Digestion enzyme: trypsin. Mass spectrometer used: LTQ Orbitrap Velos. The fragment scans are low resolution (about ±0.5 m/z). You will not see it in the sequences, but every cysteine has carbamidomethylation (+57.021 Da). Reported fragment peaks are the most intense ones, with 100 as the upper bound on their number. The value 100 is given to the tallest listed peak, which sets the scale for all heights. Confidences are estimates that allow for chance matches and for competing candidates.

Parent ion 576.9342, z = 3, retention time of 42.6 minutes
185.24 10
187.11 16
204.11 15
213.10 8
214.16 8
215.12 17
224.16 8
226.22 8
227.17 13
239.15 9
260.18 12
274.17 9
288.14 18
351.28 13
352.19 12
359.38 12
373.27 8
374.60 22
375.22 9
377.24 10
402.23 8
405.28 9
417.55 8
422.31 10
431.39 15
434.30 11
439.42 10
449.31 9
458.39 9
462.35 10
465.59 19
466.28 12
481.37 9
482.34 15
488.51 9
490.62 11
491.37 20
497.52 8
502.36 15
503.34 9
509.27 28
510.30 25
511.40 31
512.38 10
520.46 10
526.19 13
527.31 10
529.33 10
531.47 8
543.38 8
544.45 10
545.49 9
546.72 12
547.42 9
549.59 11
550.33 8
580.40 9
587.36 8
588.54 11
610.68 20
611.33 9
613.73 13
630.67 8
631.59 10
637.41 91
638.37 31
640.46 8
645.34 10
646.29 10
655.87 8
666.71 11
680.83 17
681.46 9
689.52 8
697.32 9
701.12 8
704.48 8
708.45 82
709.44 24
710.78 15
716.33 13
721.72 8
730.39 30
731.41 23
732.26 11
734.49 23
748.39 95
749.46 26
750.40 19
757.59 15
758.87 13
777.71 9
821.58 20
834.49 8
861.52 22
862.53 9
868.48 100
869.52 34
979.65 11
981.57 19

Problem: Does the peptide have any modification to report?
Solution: Yes, the peptide has cyclisation to pyroglutamate on the N-terminus.

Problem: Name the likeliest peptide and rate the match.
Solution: [Gln->pyro-Glu]-QFNHTHICAGASAFGK
Confidence: 99%

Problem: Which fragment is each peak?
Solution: 204.11 y2, 351.28 y3, 373.27 b3, 405.28 y4-NH3, 422.31 y4, 431.39 b7(2+), 509.27 y5, 511.40 b8(2+), 580.40 y6, 611.33 b5, 637.41 y7, 638.37 y7+i, 708.45 y8, 709.44 y8+i, 730.39 b6-H2O, 748.39 b6, 749.46 b6+i, 861.52 b7, 862.53 b7+i, 868.48 y9, 869.52 y9+i, 981.57 y10